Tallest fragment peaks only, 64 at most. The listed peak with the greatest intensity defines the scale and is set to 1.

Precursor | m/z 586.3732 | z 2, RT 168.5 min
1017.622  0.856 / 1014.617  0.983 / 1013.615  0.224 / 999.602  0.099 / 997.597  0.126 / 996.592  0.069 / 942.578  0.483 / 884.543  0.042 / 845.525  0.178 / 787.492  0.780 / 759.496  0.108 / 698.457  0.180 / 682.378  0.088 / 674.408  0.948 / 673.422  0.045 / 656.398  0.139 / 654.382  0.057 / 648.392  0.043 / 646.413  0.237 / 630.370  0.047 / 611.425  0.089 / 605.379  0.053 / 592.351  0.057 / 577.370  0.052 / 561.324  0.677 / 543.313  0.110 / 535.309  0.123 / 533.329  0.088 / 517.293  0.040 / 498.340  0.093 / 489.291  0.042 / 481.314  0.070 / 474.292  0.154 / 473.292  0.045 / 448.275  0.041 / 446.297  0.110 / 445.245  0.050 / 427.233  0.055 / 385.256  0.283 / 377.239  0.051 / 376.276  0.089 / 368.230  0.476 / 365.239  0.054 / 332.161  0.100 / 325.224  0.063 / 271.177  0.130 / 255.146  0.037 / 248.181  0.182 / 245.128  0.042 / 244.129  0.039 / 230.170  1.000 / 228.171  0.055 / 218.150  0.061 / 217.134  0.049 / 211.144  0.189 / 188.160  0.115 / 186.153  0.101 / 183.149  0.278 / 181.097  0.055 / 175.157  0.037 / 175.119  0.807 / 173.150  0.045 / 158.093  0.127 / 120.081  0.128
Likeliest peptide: [TMT6plex]-PFSLLPLR 99%
Modified residues: a TMT 6/10/11-plex tag on the N-terminus
Precursor error: -0.8 ppm
Bond coverage: 7 of 7
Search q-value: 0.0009
From protein: Antiviral innate immune response effector IFIT1 (IFIT1, P09914)
Residues: 200-207
Organism: Homo sapiens
Precursor neutral mass: 1170.732 Da
Order not shown by the fragments: none
Peak assignments:
1017.622  0.856 "?" / 1014.617  0.983 "?" / 1013.615  0.224 "?" / 999.602  0.099 "?" / 997.597  0.126 "?" / 996.592  0.069 "?" / 942.578  0.483 "?" / 884.543  0.042 "b6" / 845.525  0.178 "y7" / 787.492  0.780 "b5" / 759.496  0.108 "a5" / 698.457  0.180 "y6" / 682.378  0.088 "?" / 674.408  0.948 "b4" / 673.422  0.045 "?" / 656.398  0.139 "b4-H2O" / 654.382  0.057 "?" / 648.392  0.043 "?" / 646.413  0.237 "a4" / 630.370  0.047 "?" / 611.425  0.089 "y5" / 605.379  0.053 "?" / 592.351  0.057 "?" / 577.370  0.052 "parent-H2O^2" / 561.324  0.677 "b3" / 543.313  0.110 "b3-H2O" / 535.309  0.123 "?" / 533.329  0.088 "a3" / 517.293  0.040 "?" / 498.340  0.093 "y4" / 489.291  0.042 "?" / 481.314  0.070 "y4-NH3" / 474.292  0.154 "b2" / 473.292  0.045 "?" / 448.275  0.041 "?" / 446.297  0.110 "a2" / 445.245  0.050 "?" / 427.233  0.055 "?" / 385.256  0.283 "y3" / 377.239  0.051 "?" / 376.276  0.089 "?" / 368.230  0.476 "y3-NH3" / 365.239  0.054 "?" / 332.161  0.100 "?" / 325.224  0.063 "?" / 271.177  0.130 "y2-NH3" / 255.146  0.037 "?" / 248.181  0.182 "?" / 245.128  0.042 "?" / 244.129  0.039 "?" / 230.170  1.000 "whole tag" / 228.171  0.055 "?" / 218.150  0.061 "?" / 217.134  0.049 "?" / 211.144  0.189 "internal LP" / 188.160  0.115 "?" / 186.153  0.101 "?" / 183.149  0.278 "internal LP-CO" / 181.097  0.055 "?" / 175.157  0.037 "?" / 175.119  0.807 "y1" / 173.150  0.045 "?" / 158.093  0.127 "y1-NH3" / 120.081  0.128 "Imm-F"

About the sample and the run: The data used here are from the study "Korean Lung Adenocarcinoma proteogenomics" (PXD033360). Sample: Homo sapiens. Sample details: material: lung tissue; clinical group: never-smoker lung adenocarcinoma without EGFR or ALK alteration; extract: tryptic peptides, high-pH reversed-phase fraction, global proteome; fraction: 10. Digestion of the proteins employed trypsin. Spectra were acquired by HCD fragmentation; the instrument was Q Exactive.